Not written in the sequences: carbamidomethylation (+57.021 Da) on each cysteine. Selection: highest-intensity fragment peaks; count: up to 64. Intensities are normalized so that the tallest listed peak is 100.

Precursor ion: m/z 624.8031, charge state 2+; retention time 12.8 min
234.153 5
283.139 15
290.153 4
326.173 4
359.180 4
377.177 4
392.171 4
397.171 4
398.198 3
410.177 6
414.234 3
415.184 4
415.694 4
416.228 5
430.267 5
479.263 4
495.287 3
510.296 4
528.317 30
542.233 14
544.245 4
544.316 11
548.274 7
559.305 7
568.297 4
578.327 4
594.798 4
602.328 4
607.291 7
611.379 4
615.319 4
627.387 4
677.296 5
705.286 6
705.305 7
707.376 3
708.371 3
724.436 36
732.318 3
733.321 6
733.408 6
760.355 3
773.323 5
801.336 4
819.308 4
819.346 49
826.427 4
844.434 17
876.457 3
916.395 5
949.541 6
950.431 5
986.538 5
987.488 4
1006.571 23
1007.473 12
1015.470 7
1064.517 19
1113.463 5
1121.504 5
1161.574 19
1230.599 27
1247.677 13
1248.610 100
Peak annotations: 410.177 is b7^2+; 430.267 is y4; 542.233 is b5; 544.316 is y5; 705.305 is b6; 707.376 is y6; 732.318 is int. PGYHYN; 801.336 is b7-18; 819.346 is b7; 826.427 is y7-18; 844.434 is y7; 916.395 is b8; 1015.470 is b9; 1064.517 is y9; 1161.574 is y10; 1248.610 is precursor
Leading candidate: SPGYHYNPVSK
Confidence: high
Molecular formula: C57H81N15O17 | Monoisotopic mass: 1247.5935 Da | Precursor mass error: -1.5 ppm | Bond coverage: 8 of 10 | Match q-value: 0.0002

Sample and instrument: Cleaved with trypsin. These spectra were measured on timsTOF Pro.